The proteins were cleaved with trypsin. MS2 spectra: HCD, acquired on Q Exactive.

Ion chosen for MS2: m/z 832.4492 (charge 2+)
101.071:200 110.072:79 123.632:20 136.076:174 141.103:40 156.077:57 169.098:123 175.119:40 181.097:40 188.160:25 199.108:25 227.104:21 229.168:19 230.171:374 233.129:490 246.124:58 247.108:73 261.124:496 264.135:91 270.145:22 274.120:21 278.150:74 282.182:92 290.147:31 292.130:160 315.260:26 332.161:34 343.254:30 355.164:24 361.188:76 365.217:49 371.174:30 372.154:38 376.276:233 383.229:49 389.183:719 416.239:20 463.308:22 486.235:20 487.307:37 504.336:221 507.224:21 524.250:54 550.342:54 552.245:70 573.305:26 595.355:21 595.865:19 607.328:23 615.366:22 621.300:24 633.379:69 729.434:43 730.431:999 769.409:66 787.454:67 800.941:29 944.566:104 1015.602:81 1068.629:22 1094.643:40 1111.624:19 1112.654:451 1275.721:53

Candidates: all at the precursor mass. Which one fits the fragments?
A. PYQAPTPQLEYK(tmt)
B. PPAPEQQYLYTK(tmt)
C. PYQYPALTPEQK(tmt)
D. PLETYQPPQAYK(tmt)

Answer: C
The b and y ions that match come to 4 for A, 1 for B, 11 for C and 1 for D.

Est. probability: 0.99
Identified fragments: 376.276 y1+; 504.336 y2+; 633.379 y3+; 730.431 y4+; 944.566 y6+; 1015.602 y7+; 1112.654 y8+; 1275.721 y9+; 261.124 b2+; 389.183 b3+; 552.245 b4+; 487.307 y2-NH3+; 615.366 y3-H2O+; 1094.643 y8-H2O+; 371.174 b3-H2O+; 372.154 b3-NH3+; 233.129 a2+; 361.188 a3+; 524.250 a4+; 141.103 internal PA-CO; 169.098 internal PA; 181.097 internal TP-H2O; 199.108 internal TP; 227.104 internal PE; 264.135 internal YQ-CO; 282.182 internal PAL; 292.130 internal YQ; 332.161 internal YPA; 355.164 internal PEQ; 383.229 internal PALT; 101.071 imm Q; 136.076 imm Y; 230.171 cleaved tag